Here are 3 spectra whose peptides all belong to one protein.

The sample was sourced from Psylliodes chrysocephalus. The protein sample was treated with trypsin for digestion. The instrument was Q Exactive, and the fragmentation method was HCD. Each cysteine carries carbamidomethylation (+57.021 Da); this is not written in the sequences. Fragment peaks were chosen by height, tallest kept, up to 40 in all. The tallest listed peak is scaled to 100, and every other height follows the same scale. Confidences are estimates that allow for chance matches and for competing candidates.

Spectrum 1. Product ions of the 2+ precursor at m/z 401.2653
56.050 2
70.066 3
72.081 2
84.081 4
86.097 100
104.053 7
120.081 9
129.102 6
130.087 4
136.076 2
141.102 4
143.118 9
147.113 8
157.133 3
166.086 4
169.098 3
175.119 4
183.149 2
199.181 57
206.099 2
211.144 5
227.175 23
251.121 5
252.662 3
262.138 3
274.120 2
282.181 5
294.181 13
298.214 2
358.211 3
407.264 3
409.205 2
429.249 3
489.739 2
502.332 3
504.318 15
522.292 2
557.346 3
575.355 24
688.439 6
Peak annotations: 147.11: y1, 294.18: y2, 407.26: y3, 504.32: y4, 252.66: y4 2+, 575.36: y5, 688.44: y6, 227.18: b2, 298.21: b3, 129.10: y1-H2O, 130.09: y1-NH3, 199.18: a2, 141.10: int(AP-CO), 169.10: int(AP), 183.15: int(PL-CO), 211.14: int(PL), 282.18: int(LAP), 358.21: int(PLF), 429.25: int(APLF), 70.07: imm. P, 84.08: imm. K-NH3, 86.10: imm. L/I, 120.08: imm. F
Shortlist:
1) LLAPLFK 99%

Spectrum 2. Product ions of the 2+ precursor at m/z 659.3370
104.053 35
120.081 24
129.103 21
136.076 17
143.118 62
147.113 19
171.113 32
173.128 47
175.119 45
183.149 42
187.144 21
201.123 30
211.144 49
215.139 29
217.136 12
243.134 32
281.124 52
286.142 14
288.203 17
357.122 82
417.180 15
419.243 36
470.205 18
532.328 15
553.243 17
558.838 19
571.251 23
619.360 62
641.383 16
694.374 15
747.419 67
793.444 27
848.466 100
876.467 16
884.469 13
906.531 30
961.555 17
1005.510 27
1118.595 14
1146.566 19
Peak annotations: 175.12: y1, 288.20: y2, 419.24: y3, 532.33: y4, 619.36: y5, 747.42: y6, 848.47: y7, 961.56: y8, 357.12: b3, 470.21: b4, 571.25: b5, 553.24: b5-H2O, 173.13: int(SI-CO), 187.14: int(LT-CO), 201.12: int(SI), 215.14: int(LT), 104.05: imm. M
Shortlist:
1) [-17.0265]-QNMLTQSIMLR 99%

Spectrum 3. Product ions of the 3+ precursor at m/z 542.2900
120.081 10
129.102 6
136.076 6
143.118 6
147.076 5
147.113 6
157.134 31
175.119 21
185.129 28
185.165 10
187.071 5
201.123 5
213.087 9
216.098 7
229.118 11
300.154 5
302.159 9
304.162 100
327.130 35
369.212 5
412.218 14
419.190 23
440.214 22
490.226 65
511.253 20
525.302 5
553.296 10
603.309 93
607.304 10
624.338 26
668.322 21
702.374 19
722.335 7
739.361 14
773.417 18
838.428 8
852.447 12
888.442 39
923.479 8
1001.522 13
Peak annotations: 175.12: y1, 304.16: y2, 419.19: y3, 490.23: y4, 603.31: y5, 302.16: y5 2+, 702.37: y6, 773.42: y7, 888.44: y8, 1001.52: y9, 185.13: b2, 511.25: b5, 624.34: b6, 852.45: b8, 923.48: b9, 607.30: b6-NH3, 157.13: a2, 187.07: int(DA), 201.12: int(LD-CO), 213.09: int(PD), 229.12: int(LD), 300.15: int(LDA), 327.13: int(PDN), 440.21: int(PDNI), 553.30: int(PDNIL), 668.32: int(PDNILD)
Shortlist:
1) IAPDNILDAVLADER 99%

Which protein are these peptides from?
Eukaryotic translation initiation factor 4 gamma 3 (PSYICH_LOCUS8672, A0A9P0GFD5).